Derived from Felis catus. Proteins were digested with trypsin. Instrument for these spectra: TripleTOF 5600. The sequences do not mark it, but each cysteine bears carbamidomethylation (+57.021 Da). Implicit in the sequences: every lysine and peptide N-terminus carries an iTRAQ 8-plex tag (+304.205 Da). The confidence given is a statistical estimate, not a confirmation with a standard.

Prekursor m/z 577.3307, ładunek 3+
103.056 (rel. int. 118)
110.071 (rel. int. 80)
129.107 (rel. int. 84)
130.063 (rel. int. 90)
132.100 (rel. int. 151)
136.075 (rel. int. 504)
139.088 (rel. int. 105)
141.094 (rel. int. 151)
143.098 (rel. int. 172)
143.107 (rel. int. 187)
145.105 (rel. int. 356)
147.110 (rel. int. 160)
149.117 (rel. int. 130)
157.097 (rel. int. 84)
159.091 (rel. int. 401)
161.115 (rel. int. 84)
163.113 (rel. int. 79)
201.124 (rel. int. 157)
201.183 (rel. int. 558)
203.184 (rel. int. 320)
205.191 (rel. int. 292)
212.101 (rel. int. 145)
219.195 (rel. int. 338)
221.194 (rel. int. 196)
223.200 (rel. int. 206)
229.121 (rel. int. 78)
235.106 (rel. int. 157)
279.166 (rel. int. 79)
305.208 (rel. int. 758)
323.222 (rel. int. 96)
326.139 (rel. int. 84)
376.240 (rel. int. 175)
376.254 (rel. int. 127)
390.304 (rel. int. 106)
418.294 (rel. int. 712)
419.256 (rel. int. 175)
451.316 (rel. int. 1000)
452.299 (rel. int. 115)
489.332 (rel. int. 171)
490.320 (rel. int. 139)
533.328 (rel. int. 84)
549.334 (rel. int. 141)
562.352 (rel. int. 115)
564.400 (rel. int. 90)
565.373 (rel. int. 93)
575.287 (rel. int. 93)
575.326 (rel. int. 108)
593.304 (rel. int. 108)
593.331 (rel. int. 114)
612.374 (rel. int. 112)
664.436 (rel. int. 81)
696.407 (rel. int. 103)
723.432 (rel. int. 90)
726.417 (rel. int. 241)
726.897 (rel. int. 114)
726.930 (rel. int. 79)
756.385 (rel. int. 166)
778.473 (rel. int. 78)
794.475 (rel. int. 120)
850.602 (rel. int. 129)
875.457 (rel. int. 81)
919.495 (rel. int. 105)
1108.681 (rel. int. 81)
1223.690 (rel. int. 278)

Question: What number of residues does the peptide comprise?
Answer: 9 residues in total.

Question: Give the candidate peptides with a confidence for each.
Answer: LKEEDLDFL
Confidence: 0.99

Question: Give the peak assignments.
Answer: 132.100 (y1), 279.166 (y2), 305.208 (whole tag), 390.304 (a1), 418.294 (b1), 490.320 (b3^2), 726.417 (b7^2), 850.602 (b2), 1108.681 (b4), 1223.690 (b5)